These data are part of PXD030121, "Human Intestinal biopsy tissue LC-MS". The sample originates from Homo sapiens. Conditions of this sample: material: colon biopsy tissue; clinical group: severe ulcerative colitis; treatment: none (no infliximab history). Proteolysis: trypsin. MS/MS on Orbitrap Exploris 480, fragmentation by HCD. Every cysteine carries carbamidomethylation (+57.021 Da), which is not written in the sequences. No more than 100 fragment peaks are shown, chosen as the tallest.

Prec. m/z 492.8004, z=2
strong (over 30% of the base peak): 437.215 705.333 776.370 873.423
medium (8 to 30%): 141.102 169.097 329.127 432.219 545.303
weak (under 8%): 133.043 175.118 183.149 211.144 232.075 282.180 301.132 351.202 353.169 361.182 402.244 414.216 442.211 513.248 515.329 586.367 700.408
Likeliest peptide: [Carbamyl]-IKNAIGVAR
Estimated confidence: 0.30
Next best: IK[Carbamyl]NAIGVAR, 0.10
These differ only in where the modification sits.
Neutral mass: 983.586 Da
Assignments, assuming the first:
175.118,y_1
402.244,y_4
515.329,y_5
586.367,y_6
700.408,y_7